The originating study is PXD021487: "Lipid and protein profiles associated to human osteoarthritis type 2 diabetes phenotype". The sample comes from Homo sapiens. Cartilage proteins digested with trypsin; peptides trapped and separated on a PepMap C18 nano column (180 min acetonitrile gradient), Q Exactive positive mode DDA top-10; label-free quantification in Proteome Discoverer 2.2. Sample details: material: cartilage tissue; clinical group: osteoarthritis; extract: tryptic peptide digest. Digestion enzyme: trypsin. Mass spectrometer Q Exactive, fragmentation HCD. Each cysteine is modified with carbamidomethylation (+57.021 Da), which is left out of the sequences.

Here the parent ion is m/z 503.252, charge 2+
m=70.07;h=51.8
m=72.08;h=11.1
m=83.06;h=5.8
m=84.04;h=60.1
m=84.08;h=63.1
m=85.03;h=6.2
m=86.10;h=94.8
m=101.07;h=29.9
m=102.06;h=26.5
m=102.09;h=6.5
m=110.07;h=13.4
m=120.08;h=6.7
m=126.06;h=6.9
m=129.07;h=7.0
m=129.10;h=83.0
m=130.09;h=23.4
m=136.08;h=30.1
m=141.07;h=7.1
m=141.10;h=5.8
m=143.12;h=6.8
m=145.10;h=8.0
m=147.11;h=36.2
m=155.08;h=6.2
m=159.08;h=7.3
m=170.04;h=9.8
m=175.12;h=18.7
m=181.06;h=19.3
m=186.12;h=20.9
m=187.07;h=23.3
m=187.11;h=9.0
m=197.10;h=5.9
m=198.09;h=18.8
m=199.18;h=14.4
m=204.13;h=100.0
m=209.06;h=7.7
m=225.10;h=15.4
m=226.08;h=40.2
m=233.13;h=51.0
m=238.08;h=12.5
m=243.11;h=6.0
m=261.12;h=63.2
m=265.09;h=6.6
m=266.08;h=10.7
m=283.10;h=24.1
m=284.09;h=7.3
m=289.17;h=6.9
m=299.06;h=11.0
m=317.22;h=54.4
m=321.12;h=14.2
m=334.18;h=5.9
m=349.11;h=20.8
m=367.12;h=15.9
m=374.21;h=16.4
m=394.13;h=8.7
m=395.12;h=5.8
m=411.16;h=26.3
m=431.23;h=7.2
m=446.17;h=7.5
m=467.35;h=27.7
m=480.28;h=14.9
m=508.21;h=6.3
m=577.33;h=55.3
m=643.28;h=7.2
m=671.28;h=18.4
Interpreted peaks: {"y2": 204.13, "imm(L/I)": 86.10, "y1-H2O": 129.10, "int PY": 261.12, "imm(K-NH3)": 84.08, "imm(E-H2O)": 84.04, "y5": 577.33, "y3": 317.22, "imm(P)": 70.07, "int PY-CO": 233.13, "b2-NH3": 226.08, "y1": 147.11, "imm(Y)": 136.08, "a1": 101.07, "imm(E)": 102.06, "b4-H2O": 411.16, "b3-NH3": 283.10, "y1-NH3": 130.09, "int GE": 187.07, "y2-H2O": 186.12, "b6-H2O": 671.28, "int PYI": 374.21, "b2-H2O": 225.10, "y4": 480.28, "y2-NH3": 187.11, "int GE-CO": 159.08, "int PYIG": 431.23, "y5++": 289.17, "b5-H2O": 508.21, "b2": 243.11}
Top candidate: QNGEPYIGK (almost certain)
Calculated mass: 1004.4927 Da; Matched intensity: 75%; Cleavages seen: 6 of 8; Taxon: Homo sapiens; Order taken from the database: Q1-N2, G3-E4